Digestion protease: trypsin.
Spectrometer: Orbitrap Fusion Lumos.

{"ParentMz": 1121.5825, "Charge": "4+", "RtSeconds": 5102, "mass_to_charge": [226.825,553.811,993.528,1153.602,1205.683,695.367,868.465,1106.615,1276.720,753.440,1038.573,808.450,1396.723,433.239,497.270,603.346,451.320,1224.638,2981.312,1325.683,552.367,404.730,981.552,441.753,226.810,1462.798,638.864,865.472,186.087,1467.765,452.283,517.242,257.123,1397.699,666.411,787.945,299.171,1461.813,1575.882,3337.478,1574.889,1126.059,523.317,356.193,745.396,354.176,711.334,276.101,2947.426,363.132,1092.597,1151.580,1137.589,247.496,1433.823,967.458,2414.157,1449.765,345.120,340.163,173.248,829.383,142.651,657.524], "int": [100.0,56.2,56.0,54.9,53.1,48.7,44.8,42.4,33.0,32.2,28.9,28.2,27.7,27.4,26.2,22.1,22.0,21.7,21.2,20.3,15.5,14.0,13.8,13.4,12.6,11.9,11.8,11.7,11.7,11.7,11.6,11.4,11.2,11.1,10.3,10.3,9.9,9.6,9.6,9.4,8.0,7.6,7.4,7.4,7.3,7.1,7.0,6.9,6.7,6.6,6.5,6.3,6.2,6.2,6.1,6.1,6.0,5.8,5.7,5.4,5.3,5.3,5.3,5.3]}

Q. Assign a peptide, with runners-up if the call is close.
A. [TMTpro]-FAGDLGQLVAGQIM[Oxidation]QSPAGQTQQGQALAATAN[Deamidated]GIDSNTK[TMTpro] - good / [TMTpro]-FAGDLGQLVAGQIMQSP[Oxidation]AGQTQQGQALAATAN[Deamidated]GIDSNTK[TMTpro] - speculative
Too few site-determining ions to place the modification firmly.

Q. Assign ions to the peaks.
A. 186.09 [int. GQ], 257.12 [int. QQ], 276.10 [int. M[Oxidation]Q], 299.17 [int. LGQ], 345.12 [int. M[Oxidation]QS-H2O], 354.18 [int. PAGQ], 356.19 [int. VAGQ], 363.13 [int. M[Oxidation]QS], 451.32 [y1], 452.28 [b1], 517.24 [int. QIM[Oxidation]Q], 523.32 [b2], 552.37 [y2], 666.41 [y3], 695.37 [b4], 753.44 [y4], 808.45 [b5], 865.47 [b6], 868.47 [y5], 981.55 [y6], 993.53 [b7], 1038.57 [y7], 1106.62 [b8], 1153.60 [y8], 1205.68 [b9], 1224.64 [y9], 1276.72 [b10], 1325.68 [y10], 1396.72 [y11], 1461.81 [b12], 1467.77 [y12], 1574.89 [b13], 1575.88 [b13 M+1]